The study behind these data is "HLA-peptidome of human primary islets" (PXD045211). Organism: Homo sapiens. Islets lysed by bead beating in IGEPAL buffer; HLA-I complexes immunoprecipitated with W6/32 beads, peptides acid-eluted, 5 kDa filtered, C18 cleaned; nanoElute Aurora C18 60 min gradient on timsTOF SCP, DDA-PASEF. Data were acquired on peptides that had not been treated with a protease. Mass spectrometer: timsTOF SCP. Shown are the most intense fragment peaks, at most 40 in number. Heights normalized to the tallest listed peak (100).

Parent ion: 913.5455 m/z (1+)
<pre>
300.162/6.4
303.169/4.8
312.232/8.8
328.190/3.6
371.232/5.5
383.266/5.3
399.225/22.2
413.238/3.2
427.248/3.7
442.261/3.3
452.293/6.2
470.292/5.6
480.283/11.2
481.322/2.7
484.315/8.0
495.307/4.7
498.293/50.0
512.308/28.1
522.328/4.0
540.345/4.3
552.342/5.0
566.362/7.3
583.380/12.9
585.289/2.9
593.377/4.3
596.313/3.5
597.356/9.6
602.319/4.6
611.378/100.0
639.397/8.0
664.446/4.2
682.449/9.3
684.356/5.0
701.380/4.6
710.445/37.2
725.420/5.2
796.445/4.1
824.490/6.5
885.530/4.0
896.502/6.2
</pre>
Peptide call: VLVADLVNA (0.99)
PTMs: none; Calculated monoisotopic mass: 912.5280 Da; Species: Homo sapiens; Observed mass: 912.538 Da; Residues whose order the peaks leave open: V1-L2
Ion assignments: y3 at 303.17, b3 at 312.23, int. DLV at 328.19, b4 at 383.27, y4-NH3 at 399.23, a5 at 470.29, b5-H2O at 480.28, b5 at 498.29, a6 at 583.38, y6-NH3 at 585.29, b6-H2O at 593.38, y6 at 602.32, b6 at 611.38, a7 at 682.45, y7-NH3 at 684.36, y7 at 701.38, b7 at 710.45, b8 at 824.49, prec-NH3 at 896.50